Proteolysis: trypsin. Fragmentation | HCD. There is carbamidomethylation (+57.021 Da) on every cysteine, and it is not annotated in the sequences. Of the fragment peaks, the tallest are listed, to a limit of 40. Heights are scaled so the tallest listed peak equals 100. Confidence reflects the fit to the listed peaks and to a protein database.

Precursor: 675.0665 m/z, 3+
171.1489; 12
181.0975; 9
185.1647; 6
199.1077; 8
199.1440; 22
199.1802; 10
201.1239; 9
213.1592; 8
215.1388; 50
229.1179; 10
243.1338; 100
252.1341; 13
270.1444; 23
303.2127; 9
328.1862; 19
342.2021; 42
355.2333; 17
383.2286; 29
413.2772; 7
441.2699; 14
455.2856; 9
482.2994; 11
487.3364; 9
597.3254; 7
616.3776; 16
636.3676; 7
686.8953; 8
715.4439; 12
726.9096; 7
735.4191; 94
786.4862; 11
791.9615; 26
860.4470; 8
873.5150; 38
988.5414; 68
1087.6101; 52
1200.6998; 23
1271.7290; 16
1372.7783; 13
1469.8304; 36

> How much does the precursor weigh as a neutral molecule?
That works out to 2022.178 Da: (m/z − 1.00728) × 3.

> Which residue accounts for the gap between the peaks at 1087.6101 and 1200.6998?
The step is 113.0897; leucine or isoleucine (L/I) has residue mass 113.0841 and matches it.

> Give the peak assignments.
303.2127 y2 | 487.3364 y4 | 616.3776 y5 | 715.4439 y6 | 786.4862 y7 | 873.5150 y8 | 988.5414 y9 | 1087.6101 y10 | 1200.6998 y11 | 1271.7290 y12 | 636.3676 y12++ | 1372.7783 y13 | 686.8953 y13++ | 1469.8304 y14 | 735.4191 y14++ | 791.9615 y15++ | 243.1338 b2 | 342.2021 b3 | 441.2699 b4 | 726.9096 y14-NH3++ | 215.1388 a2 | 413.2772 a4 | 171.1489 internal VV-CO | 181.0975 internal PT-H2O | 185.1647 internal VL-CO | 199.1077 internal PT | 199.1440 internal VV | 201.1239 internal EV-CO | 213.1592 internal VL | 229.1179 internal EV | 252.1341 internal PTA-H2O | 270.1444 internal PTA | 328.1862 internal EVV | 383.2286 internal LPTA | 482.2994 internal PTALV | 597.3254 internal PTALVD

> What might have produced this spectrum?
IEVVLPTALVDSAVEAIRK
Reliability: very strong, 99%
Runners-up: none in contention

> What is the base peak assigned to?
Peak at m/z 243.1338, assigned b2: the first 2 residues (IE), charge 1+.

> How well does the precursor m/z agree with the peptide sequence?
Calc. m/z 675.0648, error +2.6 ppm.